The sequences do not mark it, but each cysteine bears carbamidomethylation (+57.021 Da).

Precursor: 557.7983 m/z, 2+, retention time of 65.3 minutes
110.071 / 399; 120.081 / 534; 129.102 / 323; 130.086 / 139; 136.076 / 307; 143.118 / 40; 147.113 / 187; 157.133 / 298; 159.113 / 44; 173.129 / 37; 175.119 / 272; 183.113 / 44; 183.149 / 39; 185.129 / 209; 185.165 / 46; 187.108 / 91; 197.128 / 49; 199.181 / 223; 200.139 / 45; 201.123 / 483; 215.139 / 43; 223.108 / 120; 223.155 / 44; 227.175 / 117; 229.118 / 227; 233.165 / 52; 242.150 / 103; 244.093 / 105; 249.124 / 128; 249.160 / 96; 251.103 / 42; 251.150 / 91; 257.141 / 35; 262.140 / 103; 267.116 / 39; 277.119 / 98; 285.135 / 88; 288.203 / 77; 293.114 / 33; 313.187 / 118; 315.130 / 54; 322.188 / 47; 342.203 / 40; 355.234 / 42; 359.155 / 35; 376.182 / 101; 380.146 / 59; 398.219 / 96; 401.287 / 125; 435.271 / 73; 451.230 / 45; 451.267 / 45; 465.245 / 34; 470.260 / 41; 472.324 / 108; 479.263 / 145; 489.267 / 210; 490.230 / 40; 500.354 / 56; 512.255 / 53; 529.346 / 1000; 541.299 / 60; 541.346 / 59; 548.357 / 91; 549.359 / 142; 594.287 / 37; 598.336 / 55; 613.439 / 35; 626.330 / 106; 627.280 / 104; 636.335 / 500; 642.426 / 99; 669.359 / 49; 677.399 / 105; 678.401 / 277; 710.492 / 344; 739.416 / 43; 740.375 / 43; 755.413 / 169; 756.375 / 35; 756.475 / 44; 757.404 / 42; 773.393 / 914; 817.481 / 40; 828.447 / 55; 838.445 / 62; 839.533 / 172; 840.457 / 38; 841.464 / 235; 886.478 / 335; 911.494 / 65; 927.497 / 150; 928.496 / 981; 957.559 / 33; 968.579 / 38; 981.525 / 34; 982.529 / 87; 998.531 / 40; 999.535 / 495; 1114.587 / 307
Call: DLLHFLNDK (99%)
Mods: none | Precursor mass error: +0.2 ppm | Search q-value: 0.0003 | Observed mass: 1113.582 Da | Residues whose order the peaks leave open: D1-L2
Ions assigned: 147.113: y1 +K; 262.140: y2 +D; 376.182: y3 +N; 489.267: y4 +L; 636.335: y5 +F; 773.393: y6 +H; 886.478: y7 +L; 229.118: b2 +DL; 342.203: b3 +L; 479.263: b4 +H; 626.330: b5 +F; 739.416: b6 +L; 129.102: y1-18; 130.086: y1-17; 359.155: y3-17; 756.375: y6-17; 982.529: y8-17; 201.123: a2; 451.267: a4; 598.336: a5; 1114.587: parent; 398.219: internal-LHF; 490.230: internal-FLND; 110.071: immonium H; 120.081: immonium F
Apparently also in the isolation window: LLDQAQAGDNIGALLR, charge 3, m/z 556.64; its peaks: 175.119: y1; 227.175: b2; 288.203: y2; 401.287: y3; 470.260: b4; 472.324: y4; 529.346: y5; 541.299: b5; 642.426: y6; 669.359: b6; 756.475: y7

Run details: Digest: trypsin. Tandem mass spectra were obtained on Orbitrap Exploris 480.